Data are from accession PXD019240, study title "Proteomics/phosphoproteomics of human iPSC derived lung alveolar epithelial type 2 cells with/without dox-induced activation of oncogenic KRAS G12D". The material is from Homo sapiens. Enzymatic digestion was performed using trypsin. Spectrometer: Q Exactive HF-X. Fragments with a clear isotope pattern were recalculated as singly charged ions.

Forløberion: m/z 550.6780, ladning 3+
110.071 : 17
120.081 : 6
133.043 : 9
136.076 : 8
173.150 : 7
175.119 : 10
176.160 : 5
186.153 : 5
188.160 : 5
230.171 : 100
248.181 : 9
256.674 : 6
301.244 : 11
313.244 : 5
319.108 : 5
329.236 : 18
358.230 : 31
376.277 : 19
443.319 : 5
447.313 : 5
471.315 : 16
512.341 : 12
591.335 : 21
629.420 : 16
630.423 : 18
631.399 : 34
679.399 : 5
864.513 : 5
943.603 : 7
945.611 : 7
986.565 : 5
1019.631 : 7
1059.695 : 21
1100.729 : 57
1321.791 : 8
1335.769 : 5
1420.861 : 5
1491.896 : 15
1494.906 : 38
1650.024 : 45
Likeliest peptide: (tmt)-VFDAK(tmt)PSAK(tmt) [very high, 99%]
Modifications: a TMT 6/10/11-plex tag on the N-terminus, a TMT 6/10/11-plex tag on K5 and a TMT 6/10/11-plex tag on K9
Molecular formula: C68[13C]12H131N14[15N]3O19
Monoisotopic mass: 1649.0121 Da
Mass error: +0.1 ppm
Intensity explained: 47%
Bonds covered: 5 of 8
Protein: Heterogeneous nuclear ribonucleoprotein L-like (HNRNPLL, Q8WVV9)
Species: Homo sapiens
Measured neutral mass: 1649.012 Da
Order not fixed by the main ion series: F2-D3, A4-K5, P6-S7
Ions assigned: 376.277 y1+, 447.313 y2+, 631.399 y4+, 1059.695 y6+, 1321.791 y8+, 329.236 b1+, 591.335 b3+, 1019.631 b5+, 301.244 a1+, 1650.024 prec+, 120.081 imm. F, 230.171 tag ion